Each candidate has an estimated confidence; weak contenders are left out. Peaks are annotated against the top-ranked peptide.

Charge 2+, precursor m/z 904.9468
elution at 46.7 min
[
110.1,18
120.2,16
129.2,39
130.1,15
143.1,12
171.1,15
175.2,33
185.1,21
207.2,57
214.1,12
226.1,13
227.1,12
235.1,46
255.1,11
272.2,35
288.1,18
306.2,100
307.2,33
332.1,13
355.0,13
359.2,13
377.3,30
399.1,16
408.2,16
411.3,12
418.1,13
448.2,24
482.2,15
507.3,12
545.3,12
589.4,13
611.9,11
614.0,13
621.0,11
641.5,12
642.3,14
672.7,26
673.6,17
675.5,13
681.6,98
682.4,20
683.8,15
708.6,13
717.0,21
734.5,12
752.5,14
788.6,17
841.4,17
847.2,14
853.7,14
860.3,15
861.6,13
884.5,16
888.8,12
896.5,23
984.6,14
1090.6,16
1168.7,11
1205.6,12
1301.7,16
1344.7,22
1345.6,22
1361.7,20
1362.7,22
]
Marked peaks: 306.2 b3, 681.6 y12^2, 207.2 a2, 235.1 b2, 272.2 y2, 175.2 y1, 377.3 b4, 448.2 b5, 1344.7 y12-NH3, 1362.7 y12 M+1, 1345.6 y12-NH3 M+1, 717.0 y13^2, 1361.7 y12, 288.1 b3-H2O, 120.2 immonium F, 1090.6 y9, 752.5 y14^2, 861.6 y16^2, 359.2 b4-H2O, 589.4 y10^2, 545.3 b6, 411.3 y3-NH3
Assignment: SFAAAPSSC[Carbamidomethyl]GFQVARPR, 99%
Mods: carbamidomethylation on C9
Chemical formula: C78H121N25O23S
Mass error: +0.1 ppm
Intensity explained: 50%
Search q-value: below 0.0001
Organism: Mus musculus
Observed mass: 1807.879 Da

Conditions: This sample is of Mus musculus origin. Digestion was done with trypsin. MS2 resolution: low (0.5 m/z tolerance).